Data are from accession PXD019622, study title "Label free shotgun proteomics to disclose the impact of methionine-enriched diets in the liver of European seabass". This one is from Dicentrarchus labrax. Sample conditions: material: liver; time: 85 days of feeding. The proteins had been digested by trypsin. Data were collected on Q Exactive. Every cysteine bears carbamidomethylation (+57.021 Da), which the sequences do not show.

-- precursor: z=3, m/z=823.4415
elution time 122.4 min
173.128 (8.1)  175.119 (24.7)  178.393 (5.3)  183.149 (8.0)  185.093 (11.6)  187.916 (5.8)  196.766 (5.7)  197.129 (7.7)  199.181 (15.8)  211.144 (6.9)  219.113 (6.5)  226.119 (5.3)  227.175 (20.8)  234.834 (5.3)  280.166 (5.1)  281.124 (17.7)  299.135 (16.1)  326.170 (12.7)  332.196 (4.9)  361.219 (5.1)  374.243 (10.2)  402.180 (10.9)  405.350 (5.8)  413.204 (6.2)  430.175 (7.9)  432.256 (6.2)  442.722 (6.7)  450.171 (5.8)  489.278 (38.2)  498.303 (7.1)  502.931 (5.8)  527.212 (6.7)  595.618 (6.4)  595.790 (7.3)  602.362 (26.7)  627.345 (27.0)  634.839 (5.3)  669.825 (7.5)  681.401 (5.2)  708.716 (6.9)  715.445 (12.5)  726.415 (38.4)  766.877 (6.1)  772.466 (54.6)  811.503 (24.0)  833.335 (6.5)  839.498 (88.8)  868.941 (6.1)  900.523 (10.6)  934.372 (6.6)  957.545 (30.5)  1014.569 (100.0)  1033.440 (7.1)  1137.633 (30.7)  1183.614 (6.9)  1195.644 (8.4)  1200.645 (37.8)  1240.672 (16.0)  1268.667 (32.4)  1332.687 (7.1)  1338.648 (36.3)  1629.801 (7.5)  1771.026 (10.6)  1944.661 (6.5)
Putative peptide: VRELEVIPSNMWGGQGLLGASVR (75%) / VRELEVLPSNMWGGQGLLGASVR (25%)
Precursor neutral mass: 2467.303 Da
Peak assignments (top candidate):
175.119,y1
183.149,internal-IP-28
185.093,internal-PS
199.181,internal-LL-28
211.144,internal-IP
227.175,internal-LL
281.124,internal-PSN-18
299.135,internal-PSN
361.219,y3
430.175,internal-PSNM
432.256,y4
489.278,y5
498.303,b4
602.362,y6
627.345,b5
634.839,b11(2+)
715.445,y7
726.415,b6
766.877,y15(2+)
772.466,y8
811.503,a7
839.498,b7
900.523,y9
957.545,y10
1014.569,y11
1137.633,b10
1183.614,y12-17
1200.645,y12
1240.672,a11
1268.667,b11
1629.801,y16